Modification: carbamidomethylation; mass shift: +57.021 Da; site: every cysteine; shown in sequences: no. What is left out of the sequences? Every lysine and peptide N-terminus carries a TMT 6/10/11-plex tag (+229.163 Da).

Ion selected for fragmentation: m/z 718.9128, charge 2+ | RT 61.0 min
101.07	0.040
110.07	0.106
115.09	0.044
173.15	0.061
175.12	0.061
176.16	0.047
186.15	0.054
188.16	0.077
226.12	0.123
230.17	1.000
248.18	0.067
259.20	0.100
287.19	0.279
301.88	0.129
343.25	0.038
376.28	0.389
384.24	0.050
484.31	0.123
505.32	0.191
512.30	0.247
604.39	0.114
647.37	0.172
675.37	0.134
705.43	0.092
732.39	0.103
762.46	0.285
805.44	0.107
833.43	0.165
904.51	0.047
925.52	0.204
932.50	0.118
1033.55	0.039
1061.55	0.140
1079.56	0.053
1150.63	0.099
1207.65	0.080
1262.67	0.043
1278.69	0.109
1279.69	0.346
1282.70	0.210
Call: GPQYGTVEK
Chance of being right: 99%
Monoisotopic mass: 1435.8077 Da; Cleavages seen: 8 of 8; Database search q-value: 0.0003; Source protein: Protein kinase C and casein kinase substrate in neurons protein 2 (Pacsin2, Q9WVE8); Position in protein: 73-81; Taxon: Mus musculus; Stretches of unproven order: none
Fragment matches: 376.28 is y(1), 505.32 is y(2), 604.39 is y(3), 705.43 is y(4), 762.46 is y(5), 925.52 is y(6), 1150.63 is y(8), 287.19 is b(1), 384.24 is b(2), 512.30 is b(3), 675.37 is b(4), 732.39 is b(5), 833.43 is b(6), 932.50 is b(7), 1061.55 is b(8), 259.20 is a(1), 484.31 is a(3), 647.37 is a(4), 805.44 is a(6), 904.51 is a(7), 1033.55 is a(8), 226.12 is internal PQ, 101.07 is imm Q, 230.17 is cleaved tag

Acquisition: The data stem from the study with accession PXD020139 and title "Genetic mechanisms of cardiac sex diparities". The sample derives from Mus musculus. Recorded for this sample: material: heart; mixed conditions: sexes and strains or genotypes in one TMT set; fraction: 3. The proteins underwent trypsin digestion. Fragmentation was carried out by HCD, with Q Exactive HF as the instrument.